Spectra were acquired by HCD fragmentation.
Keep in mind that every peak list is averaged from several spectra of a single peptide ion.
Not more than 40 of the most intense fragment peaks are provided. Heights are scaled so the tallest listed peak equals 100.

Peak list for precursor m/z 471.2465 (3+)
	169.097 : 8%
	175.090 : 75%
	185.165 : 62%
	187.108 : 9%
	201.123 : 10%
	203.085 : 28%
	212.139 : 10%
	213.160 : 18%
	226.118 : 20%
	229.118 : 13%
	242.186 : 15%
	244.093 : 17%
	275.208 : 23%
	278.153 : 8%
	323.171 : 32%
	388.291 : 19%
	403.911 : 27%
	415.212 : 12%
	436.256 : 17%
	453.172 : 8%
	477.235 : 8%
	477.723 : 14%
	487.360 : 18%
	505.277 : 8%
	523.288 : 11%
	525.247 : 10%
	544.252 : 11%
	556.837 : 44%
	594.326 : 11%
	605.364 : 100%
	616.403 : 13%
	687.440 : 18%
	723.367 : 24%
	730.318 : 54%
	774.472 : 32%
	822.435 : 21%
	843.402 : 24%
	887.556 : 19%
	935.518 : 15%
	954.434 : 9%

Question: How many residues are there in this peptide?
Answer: 12 residues.

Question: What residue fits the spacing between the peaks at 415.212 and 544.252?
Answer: The gap amounts to 129.040; the matching residue is glutamate (E) at residue mass 129.043.

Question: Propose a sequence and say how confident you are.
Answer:
- VILDQLGEEHMK | 0.99

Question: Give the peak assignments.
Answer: 185.17 [a2] | 213.16 [b2] | 278.15 [y2] | 415.21 [y3] | 453.17 [internal GEEH] | 477.72 [y8-NH3^2+] | 544.25 [y4] | 730.32 [y6] | 843.40 [y7] | 954.43 [y8-NH3]

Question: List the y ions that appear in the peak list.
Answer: y2, y3, y4, y6 and y7.

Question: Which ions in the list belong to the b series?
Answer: b2.